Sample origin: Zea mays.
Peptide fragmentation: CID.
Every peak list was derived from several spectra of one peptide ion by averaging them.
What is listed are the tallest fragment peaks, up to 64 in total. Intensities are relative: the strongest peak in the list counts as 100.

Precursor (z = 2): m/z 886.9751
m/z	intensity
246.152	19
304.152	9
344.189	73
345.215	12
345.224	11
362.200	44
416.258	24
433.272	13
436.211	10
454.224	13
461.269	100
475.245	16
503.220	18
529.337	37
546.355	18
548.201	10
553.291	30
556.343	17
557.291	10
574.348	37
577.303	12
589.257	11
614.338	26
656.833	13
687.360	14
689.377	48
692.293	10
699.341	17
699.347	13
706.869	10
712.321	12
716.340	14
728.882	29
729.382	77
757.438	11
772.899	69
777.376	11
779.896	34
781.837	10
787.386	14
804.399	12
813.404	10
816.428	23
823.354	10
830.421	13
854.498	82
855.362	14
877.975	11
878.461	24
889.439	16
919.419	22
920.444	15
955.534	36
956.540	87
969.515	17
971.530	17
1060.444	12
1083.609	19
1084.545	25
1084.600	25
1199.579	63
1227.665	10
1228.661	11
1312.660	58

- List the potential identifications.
  ITFVLDDDPDIIAVAR
Estimated probability: 99%
Could also be: nothing close

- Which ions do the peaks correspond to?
  246.152  y2
344.189  b3-H2O
345.224  y3
362.200  b3
416.258  y4
433.272  a4
461.269  b4
475.245  int FVLD
529.337  y5
546.355  a5
556.343  b5-H2O
574.348  b5
656.833  y12 2+
689.377  b6
757.438  y7
779.896  y14 2+
804.399  b7
830.421  y15 2+
854.498  y8
877.975  parent-H2O 2+
878.461  parent-NH3 2+
919.419  b8
969.515  y9
1084.545  y10
1199.579  y11
1312.660  y12

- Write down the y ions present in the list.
  y2, y3, y4, y5, y7, y8, y9, y10, y11, y12, y14 and y15.